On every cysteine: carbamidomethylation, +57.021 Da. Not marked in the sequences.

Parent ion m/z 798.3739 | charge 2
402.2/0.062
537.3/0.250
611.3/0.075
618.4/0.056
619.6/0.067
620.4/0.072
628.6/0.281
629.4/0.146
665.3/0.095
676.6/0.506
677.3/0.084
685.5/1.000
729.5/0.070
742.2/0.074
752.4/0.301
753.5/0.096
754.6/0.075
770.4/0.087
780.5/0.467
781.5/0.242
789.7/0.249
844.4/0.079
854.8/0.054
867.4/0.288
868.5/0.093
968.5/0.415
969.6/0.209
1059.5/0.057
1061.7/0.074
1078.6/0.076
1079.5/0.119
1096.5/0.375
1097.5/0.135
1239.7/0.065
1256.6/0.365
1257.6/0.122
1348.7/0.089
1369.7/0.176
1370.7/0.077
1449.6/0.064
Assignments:
537.3: y4
665.3: y5 +Q
752.4: y6 +S
867.4: y7 +D
968.5: y8 +T
1096.5: y9 +Q
1256.6: y10 +C
1369.7: y11 +L
685.5: y11^2
742.2: y12^2 +I
729.5: b6
844.4: b7 +D
1059.5: b9 +SQ
1348.7: b11 +CE
1449.6: b12 +T
1078.6: y9-H2O
1079.5: y9-NH3
676.6: y11-H2O^2
611.3: b5-NH3
628.6: y10^2 or b5
789.7: precursor-H2O^2
753.5: y6 isotope
868.5: y7 isotope
969.6: y8 isotope
1097.5: y9 isotope
1257.6: y10 isotope
1370.7: y11 isotope
Putative peptide: LILCQTDSQCETK
Match probability: 99%
Modifications: only the fixed ones
Molecular formula: C64H110N18O25S2
Calculated monoisotopic mass: 1594.7331 Da
Error: +0.1 ppm
Bonds covered: 11 of 12
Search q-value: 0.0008
Observed mass: 1594.733 Da

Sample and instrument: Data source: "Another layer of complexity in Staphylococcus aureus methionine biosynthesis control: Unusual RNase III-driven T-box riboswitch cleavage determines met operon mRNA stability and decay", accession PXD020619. The sample was sourced from Staphylococcus aureus subsp. aureus str. Newman. Sample details: strain: Newman; material: cells; medium: chemically defined medium without methionine; treatment: methionine addition after methionine deprivation; dose: 10 mM methionine. Protease used: trypsin. Fragment tolerance: 0.5 m/z.